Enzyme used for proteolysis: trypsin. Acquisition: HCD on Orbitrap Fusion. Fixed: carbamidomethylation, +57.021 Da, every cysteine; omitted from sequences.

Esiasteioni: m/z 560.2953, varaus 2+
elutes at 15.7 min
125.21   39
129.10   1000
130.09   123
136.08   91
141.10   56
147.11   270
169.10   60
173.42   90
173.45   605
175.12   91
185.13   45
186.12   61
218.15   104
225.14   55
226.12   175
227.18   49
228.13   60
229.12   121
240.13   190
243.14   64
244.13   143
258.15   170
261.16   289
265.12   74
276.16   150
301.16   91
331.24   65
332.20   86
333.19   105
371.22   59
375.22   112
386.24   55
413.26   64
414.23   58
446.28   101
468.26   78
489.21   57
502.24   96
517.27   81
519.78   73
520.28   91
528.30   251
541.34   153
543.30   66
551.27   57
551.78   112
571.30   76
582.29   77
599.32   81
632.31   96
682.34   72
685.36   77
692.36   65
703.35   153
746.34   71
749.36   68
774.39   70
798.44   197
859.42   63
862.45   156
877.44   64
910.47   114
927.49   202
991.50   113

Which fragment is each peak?
129.10: y1-H2O+; 130.09: y1-NH3+; 147.11: y1+; 240.13: b2-H2O+; 243.14: b4++; 244.13: y2-NH3+; 258.15: b2+; 261.16: y2+; 371.22: b3+; 489.21: int(LNNM(+15.99)); 528.30: precursor-CH4SO++; 551.78: precursor-NH3++; 582.29: b5-NH3+; 599.32: b5+; 746.34: b6+; 749.36: y6+; 798.44: y7-CH4SO+; 859.42: b7+; 862.45: y7+; 927.49: y8-CH4SO+; 991.50: y8+

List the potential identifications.
* KELNNM(+15.99)INK 0.99